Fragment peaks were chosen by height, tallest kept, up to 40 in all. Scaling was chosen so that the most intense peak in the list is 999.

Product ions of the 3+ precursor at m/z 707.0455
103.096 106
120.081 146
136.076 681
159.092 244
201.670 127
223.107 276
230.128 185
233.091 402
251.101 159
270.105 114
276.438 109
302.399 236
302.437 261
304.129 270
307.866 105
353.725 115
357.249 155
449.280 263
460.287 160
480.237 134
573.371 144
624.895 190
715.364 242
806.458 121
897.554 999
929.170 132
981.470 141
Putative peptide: YSAWAESVTNLPQVIK[Carbamidomethyl]QK 0.35
Neutral mass: 2118.115 Da
Peaks accounted for: 897.554: y7, 136.076: Y immonium, 233.091: b2-H2O, 223.107: a2, 304.129: b3-H2O, 449.280: y7^2+, 159.092: W immonium, 460.287: y3, 251.101: b2, 573.371: y4, 806.458: y14^2+

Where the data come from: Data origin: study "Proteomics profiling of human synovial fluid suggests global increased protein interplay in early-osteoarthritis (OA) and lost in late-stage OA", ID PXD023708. organism=Homo sapiens. The sample: material: synovial fluid; clinical group: knee osteoarthritis. Digested with trypsin. How were the spectra acquired? On Q Exactive HF-X, using HCD.